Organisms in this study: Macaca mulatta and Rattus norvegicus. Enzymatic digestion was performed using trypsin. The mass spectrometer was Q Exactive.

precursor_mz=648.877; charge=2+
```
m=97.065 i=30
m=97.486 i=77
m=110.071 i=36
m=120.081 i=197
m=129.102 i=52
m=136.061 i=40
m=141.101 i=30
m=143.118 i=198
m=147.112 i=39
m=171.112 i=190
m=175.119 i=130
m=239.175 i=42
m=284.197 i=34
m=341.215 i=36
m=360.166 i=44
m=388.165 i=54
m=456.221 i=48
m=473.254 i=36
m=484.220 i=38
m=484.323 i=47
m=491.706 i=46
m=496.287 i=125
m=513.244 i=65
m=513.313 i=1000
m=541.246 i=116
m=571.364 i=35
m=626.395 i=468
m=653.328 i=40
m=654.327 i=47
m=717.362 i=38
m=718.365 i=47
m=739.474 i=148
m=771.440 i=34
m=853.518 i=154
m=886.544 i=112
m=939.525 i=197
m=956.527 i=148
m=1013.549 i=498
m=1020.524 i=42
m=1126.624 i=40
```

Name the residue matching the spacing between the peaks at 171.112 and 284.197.
The step is 113.085; leucine or isoleucine (L/I) has residue mass 113.084 and matches it.

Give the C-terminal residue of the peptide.
Arginine, R.

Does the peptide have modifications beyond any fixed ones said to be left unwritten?
No.

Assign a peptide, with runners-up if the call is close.
GLLGCNIIPLQR 0.99

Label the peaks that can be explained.
143.118 a2 | 171.112 b2 | 175.119 y1 | 284.197 b3 | 341.215 b4 | 388.165 internal LGCN | 496.287 y4-NH3 | 513.313 y4 | 541.246 b6-NH3 | 626.395 y5 | 653.328 b7-H2O | 654.327 b7-NH3 | 739.474 y6 | 853.518 y7 | 956.527 y8 | 1013.549 y9 | 1126.624 y10

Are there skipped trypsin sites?
No missed cleavages.

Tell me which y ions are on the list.
y1, y4, y5, y6, y7, y8, y9 and y10.

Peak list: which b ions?
b2, b3 and b4.

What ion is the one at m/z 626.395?
Ion: y5. m/z: 626.395. Corresponds to the last 5 residues (IPLQR), charge 1+.